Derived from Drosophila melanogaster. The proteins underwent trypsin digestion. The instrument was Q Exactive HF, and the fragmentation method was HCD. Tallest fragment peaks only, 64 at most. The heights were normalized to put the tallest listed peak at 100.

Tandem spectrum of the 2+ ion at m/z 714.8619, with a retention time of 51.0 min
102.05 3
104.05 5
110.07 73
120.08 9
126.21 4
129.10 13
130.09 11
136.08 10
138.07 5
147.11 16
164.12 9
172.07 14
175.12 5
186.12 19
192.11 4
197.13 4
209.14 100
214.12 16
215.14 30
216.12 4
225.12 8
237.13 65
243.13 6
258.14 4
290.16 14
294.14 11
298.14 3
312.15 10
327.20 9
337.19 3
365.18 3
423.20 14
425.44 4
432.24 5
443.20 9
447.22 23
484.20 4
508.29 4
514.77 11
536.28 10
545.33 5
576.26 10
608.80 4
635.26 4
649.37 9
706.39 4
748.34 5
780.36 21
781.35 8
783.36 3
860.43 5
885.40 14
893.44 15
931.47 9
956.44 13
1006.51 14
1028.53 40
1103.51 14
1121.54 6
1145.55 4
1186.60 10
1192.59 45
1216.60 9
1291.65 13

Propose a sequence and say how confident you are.
HVADILGFEGNEK, 99%

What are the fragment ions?
m/z 209.14: a(2)
m/z 110.07: imm H
m/z 237.13: b(2)
m/z 1192.59: y(11)
m/z 447.22: y(4)
m/z 147.11: y(1)
m/z 893.44: y(8)
m/z 423.20: b(4)
m/z 290.16: b(3)-H2O
m/z 172.07: int. GN
m/z 1006.51: y(9)
m/z 129.10: y(1)-H2O
m/z 1291.65: y(12)
m/z 130.09: y(1)-NH3
m/z 536.28: b(5)
m/z 576.26: y(5)
m/z 649.37: b(6)
m/z 120.08: imm F
m/z 1121.54: y(10)
m/z 258.14: y(2)-H2O
m/z 706.39: b(7)
m/z 102.05: imm E

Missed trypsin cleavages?
No missed sites.

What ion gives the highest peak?
The peak at m/z 209.14 belongs to a(2), i.e. the first 2 residues (HV), charge 1+, minus CO.

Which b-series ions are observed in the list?
b2, b4, b5, b6 and b7.

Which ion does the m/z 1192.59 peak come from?
The signal at m/z 1192.59 is annotated y(11): the last 11 residues (ADILGFEGNEK), charge 1+.